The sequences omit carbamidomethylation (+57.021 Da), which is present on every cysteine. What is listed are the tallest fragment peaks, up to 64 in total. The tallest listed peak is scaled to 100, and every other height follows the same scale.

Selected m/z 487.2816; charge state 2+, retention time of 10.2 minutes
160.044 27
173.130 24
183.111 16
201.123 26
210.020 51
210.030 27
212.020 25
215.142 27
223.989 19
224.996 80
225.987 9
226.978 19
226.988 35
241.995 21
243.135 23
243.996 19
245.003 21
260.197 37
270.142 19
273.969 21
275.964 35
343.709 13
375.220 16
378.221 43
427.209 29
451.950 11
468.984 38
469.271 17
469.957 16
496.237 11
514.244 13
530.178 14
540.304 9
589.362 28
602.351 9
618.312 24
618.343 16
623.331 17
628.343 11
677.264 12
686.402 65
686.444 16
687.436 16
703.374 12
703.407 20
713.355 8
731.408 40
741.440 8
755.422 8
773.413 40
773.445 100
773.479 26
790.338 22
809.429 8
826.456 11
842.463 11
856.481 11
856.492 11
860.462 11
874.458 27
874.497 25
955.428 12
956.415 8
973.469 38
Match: VTSPTLDLK
Conf.: low, 50%
Close rivals: VTSPTLDIK - low, 50%
Leucine and isoleucine cannot be told apart here.
Neutral mass: 972.549 Da
Fragment matches under the best match: y7 773.445, y6 686.402, y7-H2O^2+ 378.221, y2 260.197, y5 589.362, b2 201.123, y8 874.497, a2 173.130, b3-H2O 270.142, y3 375.220, b2-H2O 183.111, y6^2+ 343.709, y8-H2O 856.481, int PTLDL 540.304, y7-H2O 755.422, b8-H2O 809.429

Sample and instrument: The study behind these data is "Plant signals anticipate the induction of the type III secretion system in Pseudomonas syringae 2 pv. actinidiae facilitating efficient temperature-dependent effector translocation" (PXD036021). The material is from Pseudomonas syringae. For digestion, trypsin was used. Analysis was carried out on TripleTOF 5600.